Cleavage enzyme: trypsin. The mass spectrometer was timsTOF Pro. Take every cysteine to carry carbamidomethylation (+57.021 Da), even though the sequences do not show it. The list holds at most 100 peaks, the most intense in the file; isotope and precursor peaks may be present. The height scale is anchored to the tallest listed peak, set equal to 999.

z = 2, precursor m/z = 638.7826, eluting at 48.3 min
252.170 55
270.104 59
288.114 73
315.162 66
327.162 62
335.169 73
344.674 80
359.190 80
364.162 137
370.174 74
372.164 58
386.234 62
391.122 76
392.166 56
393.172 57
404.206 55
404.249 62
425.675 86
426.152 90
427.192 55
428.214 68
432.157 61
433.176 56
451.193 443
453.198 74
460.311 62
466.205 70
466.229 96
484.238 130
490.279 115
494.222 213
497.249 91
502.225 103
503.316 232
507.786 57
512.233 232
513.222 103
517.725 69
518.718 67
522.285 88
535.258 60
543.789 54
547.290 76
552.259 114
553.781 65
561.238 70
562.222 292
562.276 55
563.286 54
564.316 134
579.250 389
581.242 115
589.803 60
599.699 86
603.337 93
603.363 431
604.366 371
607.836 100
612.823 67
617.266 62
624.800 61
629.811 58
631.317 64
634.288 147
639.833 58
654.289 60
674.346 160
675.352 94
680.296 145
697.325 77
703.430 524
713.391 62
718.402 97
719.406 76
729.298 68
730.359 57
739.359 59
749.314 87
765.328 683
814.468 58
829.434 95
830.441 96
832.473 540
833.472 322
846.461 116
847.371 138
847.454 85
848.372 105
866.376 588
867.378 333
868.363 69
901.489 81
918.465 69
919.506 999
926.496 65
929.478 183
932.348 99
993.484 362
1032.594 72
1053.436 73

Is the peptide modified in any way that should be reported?
Yep: cyclisation to pyroglutamate on the N-terminus.

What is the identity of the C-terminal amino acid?
Residue: lysine (K).

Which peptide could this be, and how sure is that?
[Gln->pyro-Glu]-QLGETWQSGCK [0.99]

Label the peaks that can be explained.
- y3, 364.162
- y4, 451.193
- y5, 579.250
- y6, 765.328
- y7, 866.376
- b5, 512.233
- y5-H2O, 561.238
- y5-NH3, 562.222
- b4-H2O, 393.172
- b5-H2O, 494.222
- b6-H2O, 680.296
- a5, 484.238
- y7 isotope, 867.378